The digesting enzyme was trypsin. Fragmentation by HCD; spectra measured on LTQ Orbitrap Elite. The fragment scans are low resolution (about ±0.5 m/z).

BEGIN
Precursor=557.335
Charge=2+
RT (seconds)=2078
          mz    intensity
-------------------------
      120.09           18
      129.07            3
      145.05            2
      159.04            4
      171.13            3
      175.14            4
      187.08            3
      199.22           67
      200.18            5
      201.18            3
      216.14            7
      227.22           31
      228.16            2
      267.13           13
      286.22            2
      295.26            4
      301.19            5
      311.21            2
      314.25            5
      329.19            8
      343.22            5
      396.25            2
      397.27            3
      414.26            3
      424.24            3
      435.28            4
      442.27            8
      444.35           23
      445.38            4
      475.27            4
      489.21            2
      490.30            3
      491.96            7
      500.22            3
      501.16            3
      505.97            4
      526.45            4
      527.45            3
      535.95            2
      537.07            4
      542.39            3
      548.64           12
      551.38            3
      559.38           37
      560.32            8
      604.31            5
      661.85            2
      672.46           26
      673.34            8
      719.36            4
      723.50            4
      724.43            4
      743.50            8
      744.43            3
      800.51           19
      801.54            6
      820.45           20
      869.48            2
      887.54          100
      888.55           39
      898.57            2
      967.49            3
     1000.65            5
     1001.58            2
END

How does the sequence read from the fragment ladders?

Precursor m/z 557.335, charge 2+, neutral mass 1112.655 Da.

With water plus a proton (19.018) as the starting point, the y ladder from the C-terminus reads:
y1 175.14: +156.12 = R
y? 444.35: +269.21 = a gap that fits L/I + R (order open)
y? 559.38: +115.03 = D
y? 672.46: +113.08 = L/I
y? 743.50: +71.04 = A
y? 800.51: +57.01 = G
y? 887.54: +87.03 = S
y? 1000.65: +113.11 = L/I
What is left from the last y ion to MH+: 113.01 = L/I

b ladder from the N-terminus, baseline proton = 1.007:
b2 227.22: +226.21 = a gap that fits E + P, or L/I + L/I (order open)
b3 314.25: +87.03 = S
b? 442.27: +128.02 = a gap that fits K/Q, or A + G (order open)

Sequence with mass gaps: LLSGALD{269.21}R. Read L as L or I.

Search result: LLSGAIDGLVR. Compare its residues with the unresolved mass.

- GLV: calculated 269.174, observed 269.21
Total: 1112.655 Da calculated, 1112.655 Da from the precursor.

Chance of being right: 0.99
Interpreted peaks:
175.14  y1
444.35  y4
559.38  y5
672.46  y6
743.50  y7
800.51  y8
887.54  y9
1000.65  y10
227.22  b2
314.25  b3
442.27  b5
542.39  y5-NH3
869.48  y9-H2O
424.24  b5-H2O
199.22  a2
286.22  a3
343.22  a4
548.64  parent-H2O^2
445.38  y4 13C
560.32  y5 13C
673.34  y6 13C
744.43  y7 13C
801.54  y8 13C
888.55  y9 13C
1001.58  y10 13C